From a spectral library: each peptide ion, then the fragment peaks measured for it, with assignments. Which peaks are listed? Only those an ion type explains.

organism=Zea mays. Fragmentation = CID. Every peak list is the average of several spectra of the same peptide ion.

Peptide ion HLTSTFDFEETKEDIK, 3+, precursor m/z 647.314
223.151 15 a2
251.145 26 b2
260.191 34 y2
352.191 11 b3
373.165 7 internal KED
375.217 10 y3
439.223 9 b4
474.211 11 internal TKED
486.247 10 y4-18
496.242 11 y8^2
504.257 24 y4
522.259 24 b5-18
540.268 35 b5
569.776 20 y9^2
627.289 10 y10^2
632.350 24 y5
641.301 21 prec-18^3
669.325 15 b6-18
687.335 22 b6
700.821 10 y11^2
733.397 44 y6
751.344 9 y12^2
751.846 10 y12^2 M+1
783.348 7 b13^2
784.350 14 b7-18
794.860 11 y13^2
795.361 12 y13^2 M+1
802.360 100 b7
831.855 13 b14-18^2
832.357 16 b14-18^2 M+1
836.378 19 y14-18^2
840.861 68 b14^2
844.429 11 y7-18
845.383 45 y14^2
862.438 55 y7
897.401 8 b15^2
901.925 18 y15^2
921.433 9 a8
949.429 26 b8
973.469 14 y8-18
991.479 63 y8
1078.470 16 b9
1138.546 15 y9
1207.512 9 b10
1253.573 11 y10
Confidence in the match: 0.99

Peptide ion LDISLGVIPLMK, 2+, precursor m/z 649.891
229.114 7 b2
278.150 5 y2
342.194 12 b3
391.231 4 y3
411.218 24 b4-18
429.226 22 b4
488.283 77 y4
524.304 8 b5-18
525.300 5 b5-18 M+1
571.337 3 a6
599.334 5 b6
601.368 22 y5
640.871 4 prec-18^2
680.389 4 b7-18
698.396 10 b7
700.432 21 y6
757.452 100 y7
870.538 40 y8
939.547 4 y9-18
957.568 59 y9
1070.650 14 y10
1185.676 9 y11
Confidence in the match: 0.99

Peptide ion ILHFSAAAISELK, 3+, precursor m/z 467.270
260.191 7 y2
364.228 27 b3
389.232 17 y3
476.264 100 y4
485.246 11 internal LHFS
511.291 10 b4
580.318 16 b5-18
589.344 82 y5
598.332 25 b5
627.325 12 b12^2
651.352 23 b6-18
660.381 47 y6
669.362 46 b6
712.402 9 a7
731.422 20 y7
740.400 79 b7
811.433 42 b8
889.492 8 y9
Confidence in the match: 0.99

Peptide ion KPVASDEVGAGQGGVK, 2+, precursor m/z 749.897
325.216 23 b3
396.255 21 b4
545.295 18 y6
598.313 24 b6
616.333 12 y7
673.354 45 y8
685.839 75 y15^2
740.879 73 prec-18^2
741.378 100 prec-17^2
772.421 29 y9
883.443 13 b9
901.461 26 y10
954.475 21 b10
1016.484 16 y11
1103.521 26 y12
1139.559 17 b12
1174.553 31 y13
1273.621 18 y14
1370.666 20 y15
Confidence in the match: 0.99

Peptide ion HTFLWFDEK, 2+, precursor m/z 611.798
239.109 18 b2
258.138 15 y2-18
276.151 19 y2
362.203 7 internal TFL
386.178 7 b3
391.173 21 y3
392.137 6 internal FDE
449.177 7 internal WFD
499.259 23 b4
538.241 23 y4
548.275 6 internal TFLW
602.784 100 prec-18^2
657.340 15 a5
667.324 12 b5-18
685.338 25 b5
724.321 27 y5
804.418 6 a6
814.392 6 b6-18
832.401 12 b6
837.401 18 y6
929.416 12 b7-18
947.429 31 b7
984.468 56 y7
1058.466 8 b8-18
1067.510 9 y8-18
1076.466 11 b8
1085.514 47 y8
Confidence in the match: 0.99